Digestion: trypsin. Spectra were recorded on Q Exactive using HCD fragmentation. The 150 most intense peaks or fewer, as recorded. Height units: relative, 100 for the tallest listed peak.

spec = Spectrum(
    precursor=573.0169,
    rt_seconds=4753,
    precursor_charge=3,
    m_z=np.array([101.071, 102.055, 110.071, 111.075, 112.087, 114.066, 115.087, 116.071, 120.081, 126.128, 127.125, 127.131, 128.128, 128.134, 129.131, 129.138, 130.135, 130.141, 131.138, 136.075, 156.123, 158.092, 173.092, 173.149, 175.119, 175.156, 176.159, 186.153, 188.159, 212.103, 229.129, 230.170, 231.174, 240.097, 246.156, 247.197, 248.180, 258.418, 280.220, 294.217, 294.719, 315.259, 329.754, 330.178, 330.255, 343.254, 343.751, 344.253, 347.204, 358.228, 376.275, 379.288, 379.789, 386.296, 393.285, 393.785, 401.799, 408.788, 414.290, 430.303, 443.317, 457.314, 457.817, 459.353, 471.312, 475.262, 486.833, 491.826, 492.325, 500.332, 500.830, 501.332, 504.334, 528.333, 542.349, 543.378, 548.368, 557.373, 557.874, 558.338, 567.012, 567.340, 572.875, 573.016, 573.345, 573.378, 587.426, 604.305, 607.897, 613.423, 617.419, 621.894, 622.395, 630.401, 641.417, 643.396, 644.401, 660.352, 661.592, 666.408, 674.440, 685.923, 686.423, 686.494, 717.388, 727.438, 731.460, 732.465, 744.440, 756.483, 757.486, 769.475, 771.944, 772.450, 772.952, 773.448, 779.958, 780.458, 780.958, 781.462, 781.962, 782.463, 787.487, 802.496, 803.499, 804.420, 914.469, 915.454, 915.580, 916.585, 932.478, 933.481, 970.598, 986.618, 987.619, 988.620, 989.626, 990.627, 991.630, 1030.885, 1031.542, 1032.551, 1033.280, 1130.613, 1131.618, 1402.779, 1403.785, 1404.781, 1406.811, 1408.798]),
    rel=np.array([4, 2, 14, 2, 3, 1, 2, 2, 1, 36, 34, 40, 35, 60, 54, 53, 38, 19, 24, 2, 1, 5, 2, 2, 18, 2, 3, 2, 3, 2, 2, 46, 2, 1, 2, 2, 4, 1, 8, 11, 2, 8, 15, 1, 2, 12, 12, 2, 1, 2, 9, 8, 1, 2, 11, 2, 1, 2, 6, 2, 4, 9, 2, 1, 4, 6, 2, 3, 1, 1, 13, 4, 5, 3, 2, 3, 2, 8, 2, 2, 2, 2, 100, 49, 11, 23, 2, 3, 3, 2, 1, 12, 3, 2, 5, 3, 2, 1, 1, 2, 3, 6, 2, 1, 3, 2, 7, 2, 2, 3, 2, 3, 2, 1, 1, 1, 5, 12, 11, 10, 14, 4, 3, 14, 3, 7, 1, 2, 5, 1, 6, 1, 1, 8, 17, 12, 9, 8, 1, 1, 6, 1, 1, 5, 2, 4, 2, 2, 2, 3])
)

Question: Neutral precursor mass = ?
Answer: 1716.029 Da, calculated as (m/z − 1.00728) × 3.

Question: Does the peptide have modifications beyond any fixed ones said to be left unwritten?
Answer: Yes (a TMT 6/10/11-plex tag on the N-terminus and a TMT 6/10/11-plex tag on K1).

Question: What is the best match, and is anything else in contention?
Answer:
- (tmt)-K(tmt)VVQSLEQTAR: firm, 99%

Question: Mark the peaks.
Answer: 128.13 -> tag reporter; 129.13 -> tag reporter; 129.14 -> tag reporter; 573.02 -> p^3+; 230.17 -> whole tag; 127.13 -> tag reporter; 130.14 -> tag reporter; 126.13 -> tag reporter; 128.13 -> tag reporter; 127.13 -> tag reporter; 131.14 -> tag reporter; 130.14 -> tag reporter; 175.12 -> y1; 500.83 -> b5^2+; 343.75 -> b2^2+; 621.89 -> b7^2+; 393.29 -> b3^2+; 294.22 -> b1^2+; 457.31 -> b4^2+; 557.37 -> b6^2+; 804.42 -> y7; 932.48 -> y8; 1031.54 -> y9; 685.92 -> b8^2+; 475.26 -> y4; 158.09 -> y1-17; 1130.61 -> y10; 101.07 -> imm. Q; 501.33 -> b5^2+ iso1; 604.31 -> y5; 622.40 -> b7^2+ iso1; 491.83 -> b5-18^2+; 112.09 -> imm. R-17; 717.39 -> y6; 587.43 -> b1; 557.87 -> b6^2+ iso1; 567.34 -> p-17^3+; 686.42 -> b8^2+ iso1; 246.16 -> y2; 229.13 -> y2-17; 344.25 -> b2^2+ iso1; 915.45 -> y8-17; 231.17 -> whole tag iso1; 727.44 -> b9-18^2+; 393.79 -> b3^2+ iso1; 548.37 -> b6-18^2+; 102.06 -> imm. E; 1131.62 -> y10 iso1; 567.01 -> p-18^3+; 294.72 -> b1^2+ iso1; 457.82 -> b4^2+ iso1; 933.48 -> y8 iso1; 914.47 -> y8-18; 347.20 -> y3; 492.33 -> b5-18^2+ iso1; 686.49 -> b2; 1032.55 -> y9 iso1; 330.18 -> y3-17